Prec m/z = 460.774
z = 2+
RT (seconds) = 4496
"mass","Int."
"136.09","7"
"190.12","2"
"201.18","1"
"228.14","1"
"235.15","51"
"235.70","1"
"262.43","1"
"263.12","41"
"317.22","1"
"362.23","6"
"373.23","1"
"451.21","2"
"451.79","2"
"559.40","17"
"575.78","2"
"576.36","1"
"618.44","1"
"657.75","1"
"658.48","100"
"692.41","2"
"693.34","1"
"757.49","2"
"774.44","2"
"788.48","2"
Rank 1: YVVGELLK 99%
Modified residues: none
Formula: C44H73N9O12
Calculated monoisotopic mass: 919.5379 Da
Intensity explained: 89%
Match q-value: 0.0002
Ion assignments:
235.15	a2
263.12	b2
362.23	b3
451.79	p-H2O²⁺
559.40	y5
658.48	y6
757.49	y7
774.44	b7

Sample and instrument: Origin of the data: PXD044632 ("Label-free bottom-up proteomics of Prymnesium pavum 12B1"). Sample: Prymnesium parvum. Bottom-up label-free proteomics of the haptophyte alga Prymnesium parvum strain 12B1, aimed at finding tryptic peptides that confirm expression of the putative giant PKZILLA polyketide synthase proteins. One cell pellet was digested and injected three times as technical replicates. The sample: strain: 12B1; material: lyophilized cell pellet; extract: tryptic peptides (urea/SDS lysate). Protein digestion was performed with trypsin. The mass spectrometer used was Orbitrap Fusion, with CID as the fragmentation method. Fragment masses are of low resolution, good to about 0.5 m/z.